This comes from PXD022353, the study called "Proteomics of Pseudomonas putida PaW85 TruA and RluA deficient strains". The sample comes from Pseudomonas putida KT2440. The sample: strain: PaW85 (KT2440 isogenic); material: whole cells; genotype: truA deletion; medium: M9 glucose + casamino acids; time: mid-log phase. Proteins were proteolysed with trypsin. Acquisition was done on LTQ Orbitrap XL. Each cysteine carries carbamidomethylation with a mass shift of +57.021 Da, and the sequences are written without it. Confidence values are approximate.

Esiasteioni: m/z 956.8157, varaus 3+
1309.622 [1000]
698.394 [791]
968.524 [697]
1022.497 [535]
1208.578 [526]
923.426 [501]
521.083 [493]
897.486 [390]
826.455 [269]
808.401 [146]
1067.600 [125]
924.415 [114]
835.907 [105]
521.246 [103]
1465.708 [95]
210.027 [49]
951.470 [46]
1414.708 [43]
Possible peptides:
#1 NILHGDKESEAFLSEMVAAQPLQGQR (strong, 90%)
Mods: none; Precursor error: +0.6 ppm; Bonds covered: 7 of 25; Source protein: Allantoinase (puuE, Q88F13); Organism: Pseudomonas putida
Peaks accounted for:
m/z 698.39: y6
m/z 826.46: y7
m/z 835.91: b15(2+)
m/z 897.49: y8
m/z 968.52: y9
m/z 1067.60: y10
m/z 1414.71: y13
Further peaks fit a co-eluting peptide: AMDEGVTWVDSTVTGMGR [z=2] - y5 521.25, y8 808.40, y9 923.43, y10 1022.50, y11 1208.58, y12 1309.62, y14 1465.71